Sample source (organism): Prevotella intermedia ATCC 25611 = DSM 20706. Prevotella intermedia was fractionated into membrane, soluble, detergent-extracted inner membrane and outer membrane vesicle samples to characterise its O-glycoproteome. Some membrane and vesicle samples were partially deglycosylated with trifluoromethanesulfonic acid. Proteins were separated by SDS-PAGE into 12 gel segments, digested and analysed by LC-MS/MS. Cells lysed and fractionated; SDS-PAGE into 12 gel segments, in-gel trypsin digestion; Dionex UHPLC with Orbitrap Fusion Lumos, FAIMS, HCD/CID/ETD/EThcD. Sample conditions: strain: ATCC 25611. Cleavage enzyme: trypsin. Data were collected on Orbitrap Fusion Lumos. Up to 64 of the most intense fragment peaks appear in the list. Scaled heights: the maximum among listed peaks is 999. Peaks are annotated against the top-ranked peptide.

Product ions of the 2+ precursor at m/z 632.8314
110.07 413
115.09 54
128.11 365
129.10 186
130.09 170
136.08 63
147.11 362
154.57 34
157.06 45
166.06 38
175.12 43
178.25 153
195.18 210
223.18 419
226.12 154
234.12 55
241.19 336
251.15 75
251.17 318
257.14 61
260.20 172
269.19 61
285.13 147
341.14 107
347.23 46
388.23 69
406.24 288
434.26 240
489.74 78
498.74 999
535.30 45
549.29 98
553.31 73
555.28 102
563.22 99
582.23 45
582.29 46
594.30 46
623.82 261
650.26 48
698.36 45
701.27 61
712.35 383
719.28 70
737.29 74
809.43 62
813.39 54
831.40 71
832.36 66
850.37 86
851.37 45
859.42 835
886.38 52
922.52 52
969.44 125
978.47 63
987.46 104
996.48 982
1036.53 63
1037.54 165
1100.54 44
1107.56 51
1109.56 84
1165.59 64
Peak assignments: [(147.11, "y1"), (260.20, "y2"), (347.23, "y3"), (434.26, "y4"), (549.29, "y5"), (712.35, "y6"), (859.42, "y7"), (996.48, "y8"), (498.74, "y8++"), (1109.56, "y9"), (555.28, "y9++"), (269.19, "b2"), (406.24, "b3"), (553.31, "b4"), (831.40, "b6"), (129.10, "y1-H2O"), (130.09, "y1-NH3"), (978.47, "y8-H2O"), (489.74, "y8-H2O++"), (251.17, "b2-H2O"), (388.23, "b3-H2O"), (535.30, "b4-H2O"), (698.36, "b5-H2O"), (813.39, "b6-H2O"), (987.46, "b8-H2O"), (1100.54, "b9-H2O"), (128.11, "a1"), (241.19, "a2"), (623.82, "prec-H2O++"), (251.15, "int LH"), (257.14, "int HF-CO"), (285.13, "int HF"), (563.22, "int HFYD"), (110.07, "imm H"), (136.08, "imm Y")]
What it could be:
* [Acetyl]-LLHFYDSSIK, probability 0.80
Observed mass: 1263.648 Da